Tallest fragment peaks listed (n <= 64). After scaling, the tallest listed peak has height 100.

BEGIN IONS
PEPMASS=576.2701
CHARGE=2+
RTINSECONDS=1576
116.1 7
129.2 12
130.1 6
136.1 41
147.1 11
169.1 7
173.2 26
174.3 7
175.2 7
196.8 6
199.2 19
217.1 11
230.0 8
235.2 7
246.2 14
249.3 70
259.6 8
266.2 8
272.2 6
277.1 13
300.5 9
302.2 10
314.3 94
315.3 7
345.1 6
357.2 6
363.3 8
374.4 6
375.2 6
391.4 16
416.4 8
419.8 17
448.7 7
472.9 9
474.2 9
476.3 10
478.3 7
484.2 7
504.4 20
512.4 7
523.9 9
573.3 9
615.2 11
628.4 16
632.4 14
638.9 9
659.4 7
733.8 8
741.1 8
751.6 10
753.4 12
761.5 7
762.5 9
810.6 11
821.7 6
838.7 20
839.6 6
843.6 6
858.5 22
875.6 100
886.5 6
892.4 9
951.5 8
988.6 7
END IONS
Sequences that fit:
* YLNEQEEAR (99%)
Formula: C48H74N14O19; Share of listed intensity explained: 35%; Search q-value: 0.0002; Source protein: Uncharacterized protein (DR_0864, Q9RW05); Protein positions: 69-77; Precursor neutral mass: 1150.526 Da
Fragment annotation: y(1) at 175.2, y(2) at 246.2, a(2) at 249.3, b(2) at 277.1, y(3)-H2O at 357.2, a(3) at 363.3, b(3)-NH3 at 374.4, y(3) at 375.2, b(3) at 391.4, y(4) at 504.4, y(5) at 632.4, y(6) at 761.5, y(7)-NH3 at 858.5, y(7) at 875.6, y(8) at 988.6

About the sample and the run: The sample under study is from Deinococcus radiodurans R1 = ATCC 13939 = DSM 20539. Experimental condition: strain: R1 (ATCC 13939); material: whole-cell lysate; genotype: wild type; treatment: 8-oxoG-modified RNA bait; medium: TGY; time: harvested at OD600 0.8; extract: RNA affinity pull-down eluate. The proteins were cleaved with trypsin. The fragments were produced by HCD. Expect fragment mass errors of up to 0.5 m/z.